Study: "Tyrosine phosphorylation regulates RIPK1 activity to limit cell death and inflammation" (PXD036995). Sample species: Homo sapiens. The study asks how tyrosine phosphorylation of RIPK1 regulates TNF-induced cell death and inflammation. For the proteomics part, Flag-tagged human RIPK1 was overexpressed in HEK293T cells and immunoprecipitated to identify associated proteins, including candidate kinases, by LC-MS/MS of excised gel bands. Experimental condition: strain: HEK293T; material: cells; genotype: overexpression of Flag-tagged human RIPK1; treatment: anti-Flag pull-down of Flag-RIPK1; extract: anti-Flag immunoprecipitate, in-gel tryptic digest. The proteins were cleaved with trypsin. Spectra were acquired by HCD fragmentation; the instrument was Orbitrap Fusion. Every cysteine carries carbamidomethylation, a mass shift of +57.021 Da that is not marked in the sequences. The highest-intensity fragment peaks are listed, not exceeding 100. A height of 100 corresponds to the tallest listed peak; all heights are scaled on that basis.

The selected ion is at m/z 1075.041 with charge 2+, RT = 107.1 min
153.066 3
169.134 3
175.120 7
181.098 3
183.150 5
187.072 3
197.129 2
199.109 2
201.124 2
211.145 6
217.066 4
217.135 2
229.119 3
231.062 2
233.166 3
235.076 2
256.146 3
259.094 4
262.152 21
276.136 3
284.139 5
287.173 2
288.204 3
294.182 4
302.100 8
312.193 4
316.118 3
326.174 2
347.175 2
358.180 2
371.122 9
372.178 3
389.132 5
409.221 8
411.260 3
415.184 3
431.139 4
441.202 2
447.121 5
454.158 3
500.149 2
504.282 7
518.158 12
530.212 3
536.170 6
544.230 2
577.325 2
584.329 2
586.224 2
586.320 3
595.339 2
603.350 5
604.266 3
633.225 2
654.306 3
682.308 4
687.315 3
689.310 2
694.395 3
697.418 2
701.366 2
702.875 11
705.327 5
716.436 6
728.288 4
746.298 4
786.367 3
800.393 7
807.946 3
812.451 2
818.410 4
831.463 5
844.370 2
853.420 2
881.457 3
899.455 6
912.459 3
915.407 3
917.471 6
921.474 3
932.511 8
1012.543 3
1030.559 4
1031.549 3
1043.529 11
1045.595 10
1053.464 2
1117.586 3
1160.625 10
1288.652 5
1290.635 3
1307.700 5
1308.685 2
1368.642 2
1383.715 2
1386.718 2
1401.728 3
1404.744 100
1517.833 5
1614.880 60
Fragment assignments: 800.393 -> b9-H2O, 917.471 -> b10, 899.455 -> b10-H2O, 1288.652 -> b13, 705.327 -> b8, 818.410 -> b9, 1030.559 -> b11, 1012.543 -> b11-H2O, 687.315 -> b8-H2O, 604.266 -> b7, 1401.728 -> b14, 276.136 -> b3, 1383.715 -> b14-H2O, 347.175 -> b4
Best match: AFGAAGETIVIEELLDGEEVS
Assignment confidence: very likely
Alternatives: none
Modifications: none | Formula: C94H149N21O36 | Explained intensity: 10% | Bond coverage: 9 of 20 | Protein match: Trifunctional purine biosynthetic protein adenosine-3 (GART, P22102) | Protein positions: 179-199 | Organism: Homo sapiens | Termini: one end was not made by the enzyme | Residues the ladder does not order: A1-G3, A5-E7, L15-S21